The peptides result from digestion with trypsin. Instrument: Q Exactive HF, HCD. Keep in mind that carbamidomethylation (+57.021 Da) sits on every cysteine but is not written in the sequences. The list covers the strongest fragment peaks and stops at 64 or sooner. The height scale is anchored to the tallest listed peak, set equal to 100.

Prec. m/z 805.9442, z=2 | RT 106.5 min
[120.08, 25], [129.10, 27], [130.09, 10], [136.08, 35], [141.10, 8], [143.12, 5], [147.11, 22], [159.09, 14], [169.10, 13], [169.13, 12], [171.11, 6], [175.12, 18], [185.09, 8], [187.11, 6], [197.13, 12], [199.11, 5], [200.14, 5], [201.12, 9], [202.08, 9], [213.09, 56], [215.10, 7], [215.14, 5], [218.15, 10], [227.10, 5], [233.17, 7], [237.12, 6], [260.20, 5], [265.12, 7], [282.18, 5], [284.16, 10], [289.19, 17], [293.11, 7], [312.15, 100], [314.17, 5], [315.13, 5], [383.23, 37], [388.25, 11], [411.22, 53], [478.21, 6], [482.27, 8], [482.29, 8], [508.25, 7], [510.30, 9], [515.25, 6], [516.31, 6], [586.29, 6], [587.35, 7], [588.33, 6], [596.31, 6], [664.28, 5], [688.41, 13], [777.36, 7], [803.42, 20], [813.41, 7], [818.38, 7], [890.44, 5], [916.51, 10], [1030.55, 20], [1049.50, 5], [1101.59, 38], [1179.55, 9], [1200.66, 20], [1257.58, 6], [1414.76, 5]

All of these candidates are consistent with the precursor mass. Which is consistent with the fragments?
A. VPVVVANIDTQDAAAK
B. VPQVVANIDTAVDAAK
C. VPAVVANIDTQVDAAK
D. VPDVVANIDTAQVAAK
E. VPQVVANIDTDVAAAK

Pick D, VPDVVANIDTAQVAAK.

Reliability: 99%
Identified fragments:
* 129.10 = y1-18
* 130.09 = y1-17
* 143.12 = int. VA-28
* 147.11 = y1
* 169.13 = a2
* 171.11 = int. VA
* 185.09 = int. PD-28
* 187.11 = int. DV-28
* 197.13 = b2
* 200.14 = y2-18
* 201.12 = y2-17
* 213.09 = int. PD
* 215.10 = int. DV
* 218.15 = y2
* 284.16 = a3
* 289.19 = y3
* 312.15 = b3
* 314.17 = int. DVV
* 388.25 = y4
* 411.22 = b4
* 510.30 = b5
* 516.31 = y5
* 587.35 = y6
* 596.31 = int. PDVVAN
* 688.41 = y7
* 803.42 = y8
* 916.51 = y9
* 1030.55 = y10
* 1101.59 = y11
* 1200.66 = y12
* 1414.76 = y14